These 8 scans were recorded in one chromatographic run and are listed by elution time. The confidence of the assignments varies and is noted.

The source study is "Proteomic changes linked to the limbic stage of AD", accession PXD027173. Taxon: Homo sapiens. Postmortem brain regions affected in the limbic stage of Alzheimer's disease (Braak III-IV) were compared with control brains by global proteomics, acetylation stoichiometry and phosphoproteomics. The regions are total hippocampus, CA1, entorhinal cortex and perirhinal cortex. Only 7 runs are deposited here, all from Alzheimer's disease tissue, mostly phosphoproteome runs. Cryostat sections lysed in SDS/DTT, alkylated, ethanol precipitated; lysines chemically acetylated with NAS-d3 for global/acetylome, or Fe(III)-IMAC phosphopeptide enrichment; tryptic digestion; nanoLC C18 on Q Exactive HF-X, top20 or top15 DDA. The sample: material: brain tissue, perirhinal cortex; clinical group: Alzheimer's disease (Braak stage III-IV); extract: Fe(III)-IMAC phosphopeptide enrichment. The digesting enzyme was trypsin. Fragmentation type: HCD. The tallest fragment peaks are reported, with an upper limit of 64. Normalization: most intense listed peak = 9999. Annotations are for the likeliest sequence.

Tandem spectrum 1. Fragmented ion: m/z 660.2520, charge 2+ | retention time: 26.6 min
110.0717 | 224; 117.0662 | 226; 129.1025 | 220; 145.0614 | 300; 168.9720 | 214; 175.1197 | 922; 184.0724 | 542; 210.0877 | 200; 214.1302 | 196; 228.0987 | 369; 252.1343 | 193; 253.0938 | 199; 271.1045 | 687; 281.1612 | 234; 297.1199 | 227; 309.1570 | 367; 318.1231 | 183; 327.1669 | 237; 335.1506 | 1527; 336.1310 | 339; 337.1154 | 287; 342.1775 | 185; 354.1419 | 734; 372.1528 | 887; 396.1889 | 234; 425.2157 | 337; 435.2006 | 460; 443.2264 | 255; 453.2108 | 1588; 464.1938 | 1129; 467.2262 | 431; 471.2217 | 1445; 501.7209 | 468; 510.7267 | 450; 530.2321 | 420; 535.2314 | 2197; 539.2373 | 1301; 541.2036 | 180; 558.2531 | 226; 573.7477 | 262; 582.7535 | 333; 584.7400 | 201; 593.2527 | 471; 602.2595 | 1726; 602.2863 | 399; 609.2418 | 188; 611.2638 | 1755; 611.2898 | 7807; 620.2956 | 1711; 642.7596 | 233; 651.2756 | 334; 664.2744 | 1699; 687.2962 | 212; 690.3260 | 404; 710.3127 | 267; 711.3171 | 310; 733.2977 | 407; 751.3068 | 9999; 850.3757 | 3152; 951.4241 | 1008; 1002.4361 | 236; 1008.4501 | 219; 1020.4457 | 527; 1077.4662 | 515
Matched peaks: 117.0662 -> a_2, 145.0614 -> b_2, 175.1197 -> y_1, 184.0724 -> b_3-H2O, 271.1045 -> b_4-H3PO4, 318.1231 -> y_2-NH3, 335.1506 -> y_2, 372.1528 -> b_5-H3PO4, 464.1938 -> y_3, 471.2217 -> b_6-H3PO4, 510.7267 -> y_9-H3PO4++, 535.2314 -> y_4, 539.2373 -> y_10-H3PO4++, 558.2531 -> b_7-H3PO4, 582.7535 -> y_11-H3PO4++, 611.2638 -> precursor-H3PO4++, 664.2744 -> y_5, 687.2962 -> b_8-H3PO4, 733.2977 -> y_6-H2O, 751.3068 -> y_6, 850.3757 -> y_7, 951.4241 -> y_8, 1020.4457 -> y_9-H3PO4, 1077.4662 -> y_10-H3PO4
Suggested sequence: GSGS(ph)TVSEAEC(cam)R (99%)
Formula: C46H79N16O25PS | Precursor error: +2.6 ppm | Matched intensity: 57% | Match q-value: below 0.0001

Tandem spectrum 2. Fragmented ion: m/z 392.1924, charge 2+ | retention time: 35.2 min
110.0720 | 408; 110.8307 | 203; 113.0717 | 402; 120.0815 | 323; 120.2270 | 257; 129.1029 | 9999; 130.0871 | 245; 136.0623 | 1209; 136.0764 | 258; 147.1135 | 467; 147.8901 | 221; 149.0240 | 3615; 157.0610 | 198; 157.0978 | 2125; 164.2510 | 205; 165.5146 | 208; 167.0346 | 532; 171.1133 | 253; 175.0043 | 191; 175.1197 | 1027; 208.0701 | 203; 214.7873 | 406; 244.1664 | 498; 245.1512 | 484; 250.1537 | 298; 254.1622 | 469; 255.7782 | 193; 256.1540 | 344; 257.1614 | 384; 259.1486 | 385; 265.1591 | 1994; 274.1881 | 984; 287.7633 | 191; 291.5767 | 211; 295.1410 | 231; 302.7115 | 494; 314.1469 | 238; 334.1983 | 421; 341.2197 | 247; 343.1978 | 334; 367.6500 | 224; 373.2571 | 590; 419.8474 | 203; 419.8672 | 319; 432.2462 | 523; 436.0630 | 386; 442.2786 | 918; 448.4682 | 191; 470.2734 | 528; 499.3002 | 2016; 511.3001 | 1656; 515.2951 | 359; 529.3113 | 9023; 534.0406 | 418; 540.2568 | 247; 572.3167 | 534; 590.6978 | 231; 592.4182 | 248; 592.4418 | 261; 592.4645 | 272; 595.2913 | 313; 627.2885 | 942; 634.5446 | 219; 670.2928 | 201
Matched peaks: 129.1029 -> a_2, 157.0978 -> b_2, 175.1197 -> y_1, 257.1614 -> y_2-NH3, 265.1591 -> y_5-H3PO4++, 274.1881 -> y_2, 314.1469 -> y_5++, 373.2571 -> y_3, 442.2786 -> y_4-H3PO4, 529.3113 -> y_5-H3PO4, 540.2568 -> y_4, 627.2885 -> y_5
Suggested sequence: GVSS(ph)VVR (95%)
Formula: C29H55N10O13P | Precursor error: +1.9 ppm | Matched intensity: 55% | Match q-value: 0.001

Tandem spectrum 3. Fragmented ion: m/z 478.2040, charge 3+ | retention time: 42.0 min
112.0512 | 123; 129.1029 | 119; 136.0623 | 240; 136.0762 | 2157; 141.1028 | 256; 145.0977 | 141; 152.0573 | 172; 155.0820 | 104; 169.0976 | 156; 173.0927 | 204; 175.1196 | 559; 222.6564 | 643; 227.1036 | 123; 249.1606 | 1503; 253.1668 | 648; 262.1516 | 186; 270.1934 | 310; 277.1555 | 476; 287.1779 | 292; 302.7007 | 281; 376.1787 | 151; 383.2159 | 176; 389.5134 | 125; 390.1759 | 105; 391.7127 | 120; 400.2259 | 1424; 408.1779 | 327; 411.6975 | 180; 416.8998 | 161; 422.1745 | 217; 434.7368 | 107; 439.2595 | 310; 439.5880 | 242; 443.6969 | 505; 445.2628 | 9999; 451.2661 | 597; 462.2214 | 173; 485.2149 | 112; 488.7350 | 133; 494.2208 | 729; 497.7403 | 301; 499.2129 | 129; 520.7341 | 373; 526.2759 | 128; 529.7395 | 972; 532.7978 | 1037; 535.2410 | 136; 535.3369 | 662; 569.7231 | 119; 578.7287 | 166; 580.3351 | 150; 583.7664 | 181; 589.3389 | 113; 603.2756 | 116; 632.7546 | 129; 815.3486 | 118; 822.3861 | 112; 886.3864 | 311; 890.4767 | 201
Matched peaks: 136.0762 -> imm Y, 175.1196 -> y_1, 249.1606 -> a_2, 277.1555 -> b_2, 383.2159 -> y_3, 408.1779 -> y_7-H3PO4++, 443.6969 -> y_8-H3PO4++, 494.2208 -> y_9-H3PO4++, 529.7395 -> y_10-H3PO4++, 569.7231 -> y_10-H2O++, 578.7287 -> y_10++, 815.3486 -> y_7-H3PO4, 886.3864 -> y_8-H3PO4
Suggested sequence: YLATAS(ph)TM(ox)DHAR (75%) or YLATAST(ph)M(ox)DHAR (25%)

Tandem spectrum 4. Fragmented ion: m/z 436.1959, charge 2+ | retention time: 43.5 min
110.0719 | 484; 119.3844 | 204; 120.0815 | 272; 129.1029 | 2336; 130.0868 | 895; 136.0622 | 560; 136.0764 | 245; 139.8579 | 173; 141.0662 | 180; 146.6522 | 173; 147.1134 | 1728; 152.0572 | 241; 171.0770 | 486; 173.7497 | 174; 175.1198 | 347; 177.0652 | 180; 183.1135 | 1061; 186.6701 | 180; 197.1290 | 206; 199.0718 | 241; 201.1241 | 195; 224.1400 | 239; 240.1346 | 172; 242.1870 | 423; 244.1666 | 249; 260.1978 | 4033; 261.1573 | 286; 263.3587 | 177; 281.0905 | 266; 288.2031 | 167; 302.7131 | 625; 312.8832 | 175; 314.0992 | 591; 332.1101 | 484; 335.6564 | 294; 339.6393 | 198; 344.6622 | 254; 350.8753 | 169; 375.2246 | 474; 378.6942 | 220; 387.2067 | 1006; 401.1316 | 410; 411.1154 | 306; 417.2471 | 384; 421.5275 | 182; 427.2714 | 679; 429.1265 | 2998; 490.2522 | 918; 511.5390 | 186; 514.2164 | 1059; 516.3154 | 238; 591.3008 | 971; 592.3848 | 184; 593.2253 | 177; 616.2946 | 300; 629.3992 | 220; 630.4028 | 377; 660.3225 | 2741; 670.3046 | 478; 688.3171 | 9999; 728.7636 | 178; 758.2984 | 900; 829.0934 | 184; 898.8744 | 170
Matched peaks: 129.1029 -> y_1-H2O, 130.0868 -> y_1-NH3, 147.1134 -> y_1, 183.1135 -> b_2-H3PO4, 242.1870 -> y_2-H2O, 260.1978 -> y_2, 281.0905 -> b_2, 314.0992 -> internal TDD-H2O, 332.1101 -> internal TDD, 375.2246 -> y_3, 387.2067 -> precursor-H3PO4++, 490.2522 -> y_4, 514.2164 -> b_5-H3PO4, 591.3008 -> y_5, 660.3225 -> y_6-H3PO4, 758.2984 -> y_6
Suggested sequence: LS(ph)TDDLK (99%)
Formula: C33H59N8O17P | Precursor error: +4.2 ppm | Matched intensity: 44% | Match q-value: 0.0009

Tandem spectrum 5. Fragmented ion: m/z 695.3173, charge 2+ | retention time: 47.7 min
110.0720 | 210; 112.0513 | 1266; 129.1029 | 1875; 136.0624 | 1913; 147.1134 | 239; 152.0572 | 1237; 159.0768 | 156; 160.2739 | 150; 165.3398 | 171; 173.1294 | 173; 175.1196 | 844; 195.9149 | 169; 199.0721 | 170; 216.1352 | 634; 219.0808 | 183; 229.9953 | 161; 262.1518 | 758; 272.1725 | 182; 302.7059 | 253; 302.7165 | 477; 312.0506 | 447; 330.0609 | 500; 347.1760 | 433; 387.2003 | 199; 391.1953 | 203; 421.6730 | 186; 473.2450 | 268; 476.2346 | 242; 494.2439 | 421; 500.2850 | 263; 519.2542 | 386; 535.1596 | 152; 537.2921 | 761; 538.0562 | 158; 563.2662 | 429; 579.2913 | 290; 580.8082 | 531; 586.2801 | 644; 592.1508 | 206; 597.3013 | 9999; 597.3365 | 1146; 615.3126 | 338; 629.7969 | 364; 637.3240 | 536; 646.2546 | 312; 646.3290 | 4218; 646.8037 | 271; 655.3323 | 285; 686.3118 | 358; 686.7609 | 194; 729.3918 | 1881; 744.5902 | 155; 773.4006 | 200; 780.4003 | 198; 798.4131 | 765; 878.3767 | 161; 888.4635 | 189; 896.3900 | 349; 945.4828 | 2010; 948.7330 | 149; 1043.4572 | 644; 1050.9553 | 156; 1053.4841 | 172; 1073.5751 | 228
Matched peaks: 175.1196 -> y_1, 216.1352 -> internal SK, 219.0808 -> b_2, 262.1518 -> y_2, 347.1760 -> b_3, 391.1953 -> y_3, 473.2450 -> y_8-H3PO4++, 476.2346 -> b_4-H2O, 494.2439 -> b_4, 519.2542 -> y_4, 537.2921 -> y_9-H3PO4++, 563.2662 -> b_5-H3PO4, 580.8082 -> y_10-H3PO4++, 586.2801 -> y_9++, 615.3126 -> y_5-NH3, 629.7969 -> y_10++, 646.3290 -> precursor-H3PO4++, 686.3118 -> precursor-H2O++, 729.3918 -> y_6, 773.4006 -> b_7-H3PO4, 798.4131 -> y_7-H3PO4, 878.3767 -> y_7-H2O, 896.3900 -> y_7, 945.4828 -> y_8-H3PO4, 1043.4572 -> y_8, 1073.5751 -> y_9-H3PO4
Suggested sequence: MSKFS(ph)PIQESR (99%)
Formula: C56H93N16O21PS | Precursor error: +2.9 ppm | Matched intensity: 42% | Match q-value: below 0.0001

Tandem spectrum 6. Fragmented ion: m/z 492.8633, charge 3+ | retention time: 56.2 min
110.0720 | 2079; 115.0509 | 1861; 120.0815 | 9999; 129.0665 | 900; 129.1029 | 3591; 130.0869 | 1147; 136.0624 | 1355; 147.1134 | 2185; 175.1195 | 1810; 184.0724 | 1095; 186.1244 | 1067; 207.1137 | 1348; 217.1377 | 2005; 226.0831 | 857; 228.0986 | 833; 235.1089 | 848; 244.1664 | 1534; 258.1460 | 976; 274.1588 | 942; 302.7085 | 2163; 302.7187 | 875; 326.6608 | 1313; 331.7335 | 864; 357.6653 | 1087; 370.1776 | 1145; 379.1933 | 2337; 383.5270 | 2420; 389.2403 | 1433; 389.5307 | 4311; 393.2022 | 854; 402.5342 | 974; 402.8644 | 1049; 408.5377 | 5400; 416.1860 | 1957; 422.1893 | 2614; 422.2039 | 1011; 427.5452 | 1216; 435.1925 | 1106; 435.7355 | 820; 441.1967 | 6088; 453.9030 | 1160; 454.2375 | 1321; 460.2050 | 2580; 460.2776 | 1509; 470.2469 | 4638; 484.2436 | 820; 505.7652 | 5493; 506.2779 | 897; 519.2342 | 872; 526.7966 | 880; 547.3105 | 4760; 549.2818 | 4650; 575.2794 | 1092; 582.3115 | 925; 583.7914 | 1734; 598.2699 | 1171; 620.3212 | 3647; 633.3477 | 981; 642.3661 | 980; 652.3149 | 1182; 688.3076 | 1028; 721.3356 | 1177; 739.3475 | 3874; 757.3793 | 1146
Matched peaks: 110.0720 -> imm H, 115.0509 -> b_2, 175.1195 -> y_1, 184.0724 -> b_3-H3PO4, 379.1933 -> y_6++, 435.7355 -> y_7++, 460.2050 -> precursor-H3PO4+++, 470.2469 -> y_8-H3PO4++, 505.7652 -> y_9-H3PO4++, 506.2779 -> y_4, 519.2342 -> y_8++, 549.2818 -> y_10-H3PO4++, 598.2699 -> y_10++, 620.3212 -> y_5, 757.3793 -> y_6
Suggested sequence: GGS(ph)SAS(ph)LHNSLMR (98%)
Formula: C52H91N19O25P2S | Precursor error: +3.5 ppm | Matched intensity: 28% | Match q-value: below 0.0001

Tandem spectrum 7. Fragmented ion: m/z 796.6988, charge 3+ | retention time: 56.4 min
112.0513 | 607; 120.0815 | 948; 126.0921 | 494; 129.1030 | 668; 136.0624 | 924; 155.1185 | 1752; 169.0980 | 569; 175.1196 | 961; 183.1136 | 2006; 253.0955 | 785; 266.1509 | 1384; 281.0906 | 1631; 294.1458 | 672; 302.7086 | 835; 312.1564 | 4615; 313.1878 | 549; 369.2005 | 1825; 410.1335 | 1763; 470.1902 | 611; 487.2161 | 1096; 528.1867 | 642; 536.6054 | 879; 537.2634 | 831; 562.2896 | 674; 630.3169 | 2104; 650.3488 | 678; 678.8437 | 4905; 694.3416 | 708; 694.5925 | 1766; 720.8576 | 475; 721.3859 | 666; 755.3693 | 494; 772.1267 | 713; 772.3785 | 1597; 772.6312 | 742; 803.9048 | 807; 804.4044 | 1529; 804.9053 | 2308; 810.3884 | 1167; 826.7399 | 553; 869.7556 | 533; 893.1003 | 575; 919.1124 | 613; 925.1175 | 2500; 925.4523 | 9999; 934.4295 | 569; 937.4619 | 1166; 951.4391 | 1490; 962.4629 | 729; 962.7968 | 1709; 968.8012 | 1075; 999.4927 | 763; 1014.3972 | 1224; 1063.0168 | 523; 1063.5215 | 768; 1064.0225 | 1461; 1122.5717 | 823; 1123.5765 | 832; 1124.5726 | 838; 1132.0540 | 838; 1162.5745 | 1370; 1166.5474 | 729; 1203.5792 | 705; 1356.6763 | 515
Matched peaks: 175.1196 -> y_1, 470.1902 -> b_4-NH3, 487.2161 -> b_4, 537.2634 -> y_5, 630.3169 -> y_12++, 650.3488 -> y_6, 678.8437 -> y_13++, 721.3859 -> y_7, 934.4295 -> b_9-H3PO4, 937.4619 -> y_9, 951.4391 -> y_18++, 1014.3972 -> b_9-H2O, 1162.5745 -> y_11, 1356.6763 -> y_13
Suggested sequence: DKDQPPS(ph)PSPPPQSEALSSTSR (85%) or DKDQPPSPS(ph)PPPQSEALSSTSR (5%)
Formula: C96H155N28O41P | Precursor error: +4.3 ppm | Matched intensity: 22% | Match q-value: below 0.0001

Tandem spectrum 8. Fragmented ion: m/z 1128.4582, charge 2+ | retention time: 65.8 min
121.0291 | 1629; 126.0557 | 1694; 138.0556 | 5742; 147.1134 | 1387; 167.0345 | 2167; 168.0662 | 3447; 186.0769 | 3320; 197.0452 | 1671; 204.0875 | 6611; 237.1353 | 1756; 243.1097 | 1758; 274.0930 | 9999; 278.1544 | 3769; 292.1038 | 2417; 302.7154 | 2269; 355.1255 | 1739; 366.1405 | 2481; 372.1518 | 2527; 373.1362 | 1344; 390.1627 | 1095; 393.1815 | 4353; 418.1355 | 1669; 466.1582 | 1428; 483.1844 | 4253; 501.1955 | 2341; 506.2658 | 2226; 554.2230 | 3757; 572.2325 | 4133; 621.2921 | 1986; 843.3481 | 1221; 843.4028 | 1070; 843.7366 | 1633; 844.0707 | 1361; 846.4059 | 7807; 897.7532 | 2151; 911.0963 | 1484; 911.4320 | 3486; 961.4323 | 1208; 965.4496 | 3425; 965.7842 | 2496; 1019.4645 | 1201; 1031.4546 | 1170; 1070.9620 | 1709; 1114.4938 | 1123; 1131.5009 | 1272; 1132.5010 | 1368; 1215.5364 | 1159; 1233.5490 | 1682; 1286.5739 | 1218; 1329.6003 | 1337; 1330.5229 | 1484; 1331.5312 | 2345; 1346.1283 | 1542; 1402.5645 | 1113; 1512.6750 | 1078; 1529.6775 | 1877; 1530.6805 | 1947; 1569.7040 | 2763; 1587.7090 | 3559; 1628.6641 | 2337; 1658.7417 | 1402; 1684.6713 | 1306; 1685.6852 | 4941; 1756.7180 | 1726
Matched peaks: 147.1134 -> y_1, 278.1544 -> y_2, 355.1255 -> b_3-H2O, 372.1518 -> internal ENQ, 373.1362 -> b_3, 393.1815 -> y_3, 483.1844 -> b_4-H2O, 501.1955 -> b_4, 506.2658 -> y_4, 554.2230 -> b_5-H2O, 572.2325 -> b_5, 621.2921 -> y_5, 846.4059 -> y_7, 961.4323 -> y_8, 1131.5009 -> y_10-H3PO4, 1132.5010 -> y_10-H3PO4 isotope, 1330.5229 -> y_11, 1331.5312 -> y_11 isotope, 1529.6775 -> y_14-H3PO4, 1530.6805 -> y_14-H3PO4 isotope, 1684.6713 -> y_15
Suggested sequence: EENQAGPEATTS(ph)DPQDLDMK (65%) or EENQAGPEATT(ph)SDPQDLDMK (30%) or EENQAGPEAT(ph)TSDPQDLDMK (5%)